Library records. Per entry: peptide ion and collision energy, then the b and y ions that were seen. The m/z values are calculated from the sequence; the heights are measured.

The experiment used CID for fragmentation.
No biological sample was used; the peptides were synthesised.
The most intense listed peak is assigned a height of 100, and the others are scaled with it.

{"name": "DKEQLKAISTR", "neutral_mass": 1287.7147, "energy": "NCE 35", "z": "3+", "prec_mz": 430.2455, "mass": [175.1190, 238.6450, 244.1292, 251.1188, 274.1635, 276.1666, 307.6609, 338.2110, 363.1987, 371.7083, 373.1718, 394.7531, 407.2269, 458.7823, 463.7689, 476.2827, 501.2303, 507.2849, 523.3036, 547.3198, 557.8088, 587.3511, 614.3144, 675.4148, 742.4094, 788.4988], "intensity": [8, 4, 8, 4, 6, 6, 2, 17, 71, 8, 8, 21, 48, 10, 10, 56, 10, 10, 90, 100, 2, 6, 19, 6, 10, 2], "label": ["y1+", "y4++", "b2+", "b4++", "y5++", "y2+", "b5++", "y6++", "y3+", "b6++", "b3+", "y7++", "b7++", "y8++", "b8++", "y4+", "b4+", "b9++", "y9++", "y5+", "b10++", "y10++", "b5+", "y6+", "b6+", "y7+"]}

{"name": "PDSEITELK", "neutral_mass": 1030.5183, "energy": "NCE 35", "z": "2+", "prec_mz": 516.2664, "mass": [147.1128, 213.0870, 260.1969, 300.1190, 366.7105, 389.2395, 410.2266, 429.1616, 467.7400, 490.2871, 542.2457, 603.3712, 643.2933, 732.4138, 772.3359, 819.4458, 885.4200, 934.4728], "intensity": [3, 26, 37, 9, 4, 5, 2, 20, 27, 41, 9, 36, 8, 12, 29, 100, 11, 41], "label": ["y1+", "b2+", "y2+", "b3+", "y6++", "y3+", "y7++", "b4+", "y8++", "y4+", "b5+", "y5+", "b6+", "y6+", "b7+", "y7+", "b8+", "y8+"]}

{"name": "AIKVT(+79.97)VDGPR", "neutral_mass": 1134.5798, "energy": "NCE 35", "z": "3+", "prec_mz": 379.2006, "mass": [157.1153, 185.1284, 222.6137, 272.1717, 313.2234, 329.1932, 346.6908, 404.2042, 412.2918, 444.2201, 476.2366, 532.7786], "intensity": [14, 8, 1, 3, 2, 8, 100, 3, 2, 9, 87, 8], "label": ["b3++", "b2+", "y4++", "y2+", "b3+", "y3+", "b6++", "b7++", "b4+", "y4+", "y8++", "y9++"]}

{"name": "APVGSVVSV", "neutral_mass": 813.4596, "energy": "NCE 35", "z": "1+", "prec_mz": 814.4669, "mass": [268.1656, 304.1867, 325.1870, 412.2191, 490.2871, 511.2875, 547.3086, 610.3559, 646.3770, 697.3879, 743.4298], "intensity": [6, 2, 10, 14, 1, 68, 13, 100, 6, 49, 9], "label": ["b3+", "y3+", "b4+", "b5+", "y5+", "b6+", "y6+", "b7+", "y7+", "b8+", "y8+"]}

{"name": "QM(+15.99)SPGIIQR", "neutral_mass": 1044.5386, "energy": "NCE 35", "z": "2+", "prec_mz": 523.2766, "mass": [175.1190, 276.1013, 293.6872, 303.1775, 342.2136, 363.1333, 385.7296, 416.2616, 459.2473, 460.1860, 517.2075, 529.3456, 586.3671, 630.2916, 683.4199, 743.3756, 770.4519, 871.4342, 917.4873], "intensity": [9, 9, 2, 31, 29, 7, 12, 100, 7, 7, 44, 7, 14, 7, 67, 4, 25, 2, 3], "label": ["y1+", "b2+", "y5++", "y2+", "y6++", "b3+", "y7++", "y3+", "y8++", "b4+", "b5+", "y4+", "y5+", "b6+", "y6+", "b7+", "y7+", "b8+", "y8+"]}

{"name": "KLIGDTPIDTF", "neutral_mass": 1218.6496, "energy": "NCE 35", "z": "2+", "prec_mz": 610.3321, "mass": [242.1863, 267.1339, 355.2704, 382.1609, 412.2918, 477.2687, 495.2449, 527.3188, 592.2977, 628.3665, 693.3454, 725.4192, 808.3723, 838.5033, 865.3938, 953.5302, 978.4778, 1054.5779], "intensity": [2, 18, 12, 10, 1, 6, 5, 100, 56, 31, 15, 1, 1, 44, 10, 28, 6, 18], "label": ["b2+", "y2+", "b3+", "y3+", "b4+", "b9++", "y4+", "b5+", "y5+", "b6+", "y6+", "b7+", "y7+", "b8+", "y8+", "b9+", "y9+", "b10+"]}